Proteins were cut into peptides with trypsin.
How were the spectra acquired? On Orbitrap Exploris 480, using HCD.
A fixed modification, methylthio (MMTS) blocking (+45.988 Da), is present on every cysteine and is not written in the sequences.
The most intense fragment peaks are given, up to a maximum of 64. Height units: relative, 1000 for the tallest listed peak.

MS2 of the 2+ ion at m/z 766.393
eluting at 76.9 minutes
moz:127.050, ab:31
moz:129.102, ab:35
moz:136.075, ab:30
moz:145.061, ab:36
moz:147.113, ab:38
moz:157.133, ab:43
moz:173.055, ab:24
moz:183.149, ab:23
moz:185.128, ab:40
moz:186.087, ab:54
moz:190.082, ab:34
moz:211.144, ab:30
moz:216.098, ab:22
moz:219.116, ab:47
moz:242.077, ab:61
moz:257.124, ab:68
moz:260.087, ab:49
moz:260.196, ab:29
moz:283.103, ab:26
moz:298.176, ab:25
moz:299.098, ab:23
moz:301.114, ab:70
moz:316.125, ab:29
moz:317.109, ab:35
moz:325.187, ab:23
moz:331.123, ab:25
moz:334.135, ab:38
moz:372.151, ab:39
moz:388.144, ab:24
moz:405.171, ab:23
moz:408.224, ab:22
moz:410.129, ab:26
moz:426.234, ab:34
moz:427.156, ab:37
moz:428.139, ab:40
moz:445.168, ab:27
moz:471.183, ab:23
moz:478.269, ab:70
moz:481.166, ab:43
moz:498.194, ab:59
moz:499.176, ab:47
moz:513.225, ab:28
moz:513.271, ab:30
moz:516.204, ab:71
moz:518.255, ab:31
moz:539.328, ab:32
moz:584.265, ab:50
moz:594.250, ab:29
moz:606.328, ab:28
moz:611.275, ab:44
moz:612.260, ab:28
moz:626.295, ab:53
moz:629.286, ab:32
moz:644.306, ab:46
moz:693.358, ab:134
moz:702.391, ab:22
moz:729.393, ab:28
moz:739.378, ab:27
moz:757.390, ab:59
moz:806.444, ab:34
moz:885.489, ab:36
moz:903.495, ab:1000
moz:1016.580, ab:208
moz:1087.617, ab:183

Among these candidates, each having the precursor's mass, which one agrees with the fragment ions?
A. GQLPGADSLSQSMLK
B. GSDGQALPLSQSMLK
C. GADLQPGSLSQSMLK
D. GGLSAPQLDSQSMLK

Answer B: GSDGQALPLSQSMLK. Per candidate, the matched b and y ions number 7 for A, 15 for B, 6 for C and 5 for D.

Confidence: 99%
Fragment annotation: 127.050 = b2-H2O; 129.102 = y1-H2O; 145.061 = b2; 147.113 = y1; 157.133 = internal-AL-CO; 173.055 = internal-DG; 183.149 = internal-LP-CO; 185.128 = internal-AL; 186.087 = internal-GQ; 211.144 = internal-LP; 216.098 = internal-SQ; 242.077 = b3-H2O; 257.124 = internal-GQA; 260.087 = b3; 260.196 = y2; 298.176 = internal-PLS; 299.098 = b4-H2O; 301.114 = internal-DGQ; 317.109 = b4; 372.151 = internal-DGQA; 388.144 = internal-SDGQ; 426.234 = internal-PLSQ; 427.156 = b5-H2O; 428.139 = b5-NH3; 445.168 = b5; 478.269 = y4; 498.194 = b6-H2O; 499.176 = b6-NH3; 516.204 = b6; 606.328 = y5; 611.275 = b7-H2O; 612.260 = b7-NH3; 629.286 = b7; 644.306 = internal-PLSQSM; 693.358 = y6; 757.390 = precursor-H2O²⁺; 806.444 = y7; 885.489 = y8-H2O; 903.495 = y8; 1016.580 = y9; 1087.617 = y10